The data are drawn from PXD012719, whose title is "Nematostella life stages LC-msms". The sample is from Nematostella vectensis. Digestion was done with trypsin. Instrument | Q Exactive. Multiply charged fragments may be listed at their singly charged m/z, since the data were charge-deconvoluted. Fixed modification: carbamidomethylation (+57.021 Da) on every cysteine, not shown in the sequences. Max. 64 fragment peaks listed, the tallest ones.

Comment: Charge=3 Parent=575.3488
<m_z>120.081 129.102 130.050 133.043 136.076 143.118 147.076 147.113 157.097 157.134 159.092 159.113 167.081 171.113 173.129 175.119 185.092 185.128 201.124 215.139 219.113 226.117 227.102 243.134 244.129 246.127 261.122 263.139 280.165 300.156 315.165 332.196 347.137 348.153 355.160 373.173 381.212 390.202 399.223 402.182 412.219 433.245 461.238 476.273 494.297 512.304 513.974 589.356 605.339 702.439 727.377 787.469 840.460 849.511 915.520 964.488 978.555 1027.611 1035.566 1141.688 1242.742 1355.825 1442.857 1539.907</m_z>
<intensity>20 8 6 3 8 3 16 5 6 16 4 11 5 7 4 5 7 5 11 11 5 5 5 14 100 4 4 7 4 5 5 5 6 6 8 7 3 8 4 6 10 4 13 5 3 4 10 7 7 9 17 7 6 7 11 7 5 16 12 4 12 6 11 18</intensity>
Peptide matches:
- ALPSLTIIQEELLKR, 99%
Modified residues: none; Theoretical neutral mass: 1723.0244 Da; Error: +0.1 ppm; Share of listed intensity explained: 18%; Protein: RRM domain-containing protein (NEMVEDRAFT_v1g89765, A7RQK4); Taxon: Nematostella vectensis
Labelled peaks:
y13	1539.907
a2	157.134
y10	1242.742
y12	1442.857
y7	915.520
y13+++	513.974
y6	787.469
y11	1355.825
y1	175.119
b2	185.128
y9	1141.688